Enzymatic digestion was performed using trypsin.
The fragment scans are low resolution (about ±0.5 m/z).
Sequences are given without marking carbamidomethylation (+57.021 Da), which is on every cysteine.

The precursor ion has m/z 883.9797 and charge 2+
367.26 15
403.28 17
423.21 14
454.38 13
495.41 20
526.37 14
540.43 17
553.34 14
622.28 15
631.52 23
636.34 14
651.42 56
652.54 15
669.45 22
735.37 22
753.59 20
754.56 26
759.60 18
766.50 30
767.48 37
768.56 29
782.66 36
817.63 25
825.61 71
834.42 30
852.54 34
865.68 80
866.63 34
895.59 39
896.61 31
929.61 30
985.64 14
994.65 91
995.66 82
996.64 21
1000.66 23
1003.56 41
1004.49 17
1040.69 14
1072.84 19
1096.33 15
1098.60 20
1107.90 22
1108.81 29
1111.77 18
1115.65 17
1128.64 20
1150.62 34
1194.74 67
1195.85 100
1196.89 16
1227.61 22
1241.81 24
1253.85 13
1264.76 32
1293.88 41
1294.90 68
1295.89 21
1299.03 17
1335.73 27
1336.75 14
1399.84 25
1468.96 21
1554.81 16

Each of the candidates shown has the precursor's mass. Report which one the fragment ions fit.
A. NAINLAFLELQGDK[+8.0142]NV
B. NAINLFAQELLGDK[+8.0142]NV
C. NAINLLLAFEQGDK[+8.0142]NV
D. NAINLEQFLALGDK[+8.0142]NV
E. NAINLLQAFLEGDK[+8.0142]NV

NAINLLQAFLEGDK[+8.0142]NV, candidate E.

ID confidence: 99%
Fragment annotation: 540.43 = y5; 669.45 = y6; 782.66 = y7; 929.61 = y8; 1000.66 = y9; 1128.64 = y10; 1241.81 = y11; 1468.96 = y13; 526.37 = b5; 767.48 = b7; 985.64 = b9; 1098.60 = b10; 1227.61 = b11; 1399.84 = b13; 825.61 = b15++; 622.28 = b6-NH3